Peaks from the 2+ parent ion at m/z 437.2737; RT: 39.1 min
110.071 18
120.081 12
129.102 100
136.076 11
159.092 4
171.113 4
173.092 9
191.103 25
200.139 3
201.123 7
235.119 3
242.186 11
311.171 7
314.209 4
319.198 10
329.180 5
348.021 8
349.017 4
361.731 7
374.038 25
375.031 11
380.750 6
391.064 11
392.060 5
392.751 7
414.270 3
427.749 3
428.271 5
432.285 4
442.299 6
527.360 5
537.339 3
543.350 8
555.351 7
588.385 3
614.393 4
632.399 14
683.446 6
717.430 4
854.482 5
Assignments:
* 191.103 = y_2
* 319.198 = y_3
* 432.285 = y_4
* 200.139 = b_2
* 329.180 = b_3
* 555.351 = b_5
* 683.446 = b_6
* 392.751 = b_7++
* 173.092 = y_2-H2O
* 414.270 = y_4-H2O
* 527.360 = y_5-H2O
* 311.171 = b_3-H2O
* 537.339 = b_5-H2O
* 428.271 = prec-H2O++
ID: KAELLKTA (prob. 99%)
Mods: none
Precursor error: -0.3 ppm
Backbone bonds with an ion: 6 of 7
Source protein: CD109 antigen (CD109, Q6YHK3)
Protein positions: 59-66
Observed mass: 872.533 Da
Order not fixed by the main ion series: K1-A2

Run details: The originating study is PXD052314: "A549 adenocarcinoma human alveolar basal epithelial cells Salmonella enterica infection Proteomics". The study's record names Escherichia coli and Homo sapiens. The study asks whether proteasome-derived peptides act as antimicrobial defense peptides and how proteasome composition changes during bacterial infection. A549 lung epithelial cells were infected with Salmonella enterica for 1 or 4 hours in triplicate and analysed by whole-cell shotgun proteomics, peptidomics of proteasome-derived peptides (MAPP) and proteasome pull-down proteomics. The peptides went into the measurement without being digested by a protease. Acquisition details: instrument Orbitrap Exploris 480, fragmentation HCD.